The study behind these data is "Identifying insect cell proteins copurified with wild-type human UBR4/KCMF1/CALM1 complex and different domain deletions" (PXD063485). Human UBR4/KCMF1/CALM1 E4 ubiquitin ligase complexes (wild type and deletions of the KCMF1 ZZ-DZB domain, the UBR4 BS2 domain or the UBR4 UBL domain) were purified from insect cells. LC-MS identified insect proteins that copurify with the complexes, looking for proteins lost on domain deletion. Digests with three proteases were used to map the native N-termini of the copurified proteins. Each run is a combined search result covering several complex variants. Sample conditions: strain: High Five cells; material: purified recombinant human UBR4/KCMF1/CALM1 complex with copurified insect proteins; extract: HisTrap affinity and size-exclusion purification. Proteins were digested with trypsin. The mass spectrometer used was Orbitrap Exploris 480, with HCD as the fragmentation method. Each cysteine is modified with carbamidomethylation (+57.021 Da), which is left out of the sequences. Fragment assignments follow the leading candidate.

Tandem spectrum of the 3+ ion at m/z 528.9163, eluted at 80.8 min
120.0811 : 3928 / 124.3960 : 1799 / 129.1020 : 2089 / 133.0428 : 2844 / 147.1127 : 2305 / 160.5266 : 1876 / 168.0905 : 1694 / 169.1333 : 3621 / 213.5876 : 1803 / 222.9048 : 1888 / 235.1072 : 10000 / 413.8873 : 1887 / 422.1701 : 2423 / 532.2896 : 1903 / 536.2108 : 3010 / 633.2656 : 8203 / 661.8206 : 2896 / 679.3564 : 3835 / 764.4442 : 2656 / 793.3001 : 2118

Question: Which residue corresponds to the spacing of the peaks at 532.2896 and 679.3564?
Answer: The separation is 147.0668, consistent with phenylalanine (F) at residue mass 147.0684.

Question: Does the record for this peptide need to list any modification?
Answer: No modifications to list.

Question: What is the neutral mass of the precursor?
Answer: A neutral mass of 1583.727 Da follows from (m/z − 1.00728) × 3.

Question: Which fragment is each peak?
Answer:
* 147.11 = y1
* 422.17 = y3
* 536.21 = y4
* 633.27 = y5
* 793.30 = y6
* 661.82 = y10 2+
* 532.29 = b4
* 679.36 = b5
* 129.10 = y1-H2O
* 235.11 = a2
* 120.08 = immonium F
* 133.04 = immonium C(cam)

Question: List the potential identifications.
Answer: DFIRFICPNCDK (prob. 99%)

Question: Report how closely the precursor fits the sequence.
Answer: With a calculated m/z of 528.9148, the error comes to +2.9 ppm.

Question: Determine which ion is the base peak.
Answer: m/z 235.1072: a2, the first 2 residues (DF), charge 1+, minus CO.

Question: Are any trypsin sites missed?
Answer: 1, after R4.

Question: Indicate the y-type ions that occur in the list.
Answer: y1, y3, y4, y5, y6 and y10.